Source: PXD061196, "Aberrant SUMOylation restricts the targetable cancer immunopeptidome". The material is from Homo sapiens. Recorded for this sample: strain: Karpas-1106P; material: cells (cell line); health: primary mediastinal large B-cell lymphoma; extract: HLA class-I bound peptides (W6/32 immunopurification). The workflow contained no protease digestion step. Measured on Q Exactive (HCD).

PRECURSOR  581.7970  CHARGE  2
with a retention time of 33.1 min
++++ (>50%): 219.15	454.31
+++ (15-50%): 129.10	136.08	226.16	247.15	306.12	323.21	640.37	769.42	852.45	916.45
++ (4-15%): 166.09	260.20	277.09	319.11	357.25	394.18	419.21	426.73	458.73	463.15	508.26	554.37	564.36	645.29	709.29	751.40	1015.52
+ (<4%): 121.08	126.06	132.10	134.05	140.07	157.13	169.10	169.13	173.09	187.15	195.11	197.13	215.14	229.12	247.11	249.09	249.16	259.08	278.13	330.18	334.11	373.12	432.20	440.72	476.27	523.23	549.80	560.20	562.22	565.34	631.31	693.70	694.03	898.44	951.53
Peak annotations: 132.10 y1 +L; 260.20 y2 +K; 357.25 y3 +P; 454.31 y4 +P; 640.37 y6 +GE; 769.42 y7 +E; 916.45 y8 +M[+15.9949]; 458.73 y8++; 1015.52 y9 +V; 508.26 y9++; 247.15 b2 +FV; 394.18 b3 +M[+15.9949]; 523.23 b4 +E; 709.29 b6 +GE; 565.34 y5-H2O; 751.40 y7-H2O; 852.45 y8-CH4SO; 898.44 y8-H2O; 426.73 y8-CH4SO++; 951.53 y9-CH4SO; 476.27 y9-CH4SO++; 330.18 b3-CH4SO; 645.29 b6-CH4SO; 219.15 a2; 549.80 precursor-CH4SO++; 195.11 int. PP; 226.16 int. PK; 247.11 int. VM[+15.9949]; 249.09 int. M[+15.9949]E-CO; 259.08 int. M[+15.9949]E-H2O; 277.09 int. M[+15.9949]E; 323.21 int. PPK; 334.11 int. M[+15.9949]EG; 463.15 int. M[+15.9949]EGE
Sequence: FVM[+15.9949]EGEPPKL [99%]
Mods: oxidation on M3; Calculated mass: 1161.5740 Da; Mass error: +4.7 ppm; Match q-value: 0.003; Protein's organism: Homo sapiens; Neutral mass: 1161.579 Da; Residues whose order the peaks leave open: G5-E6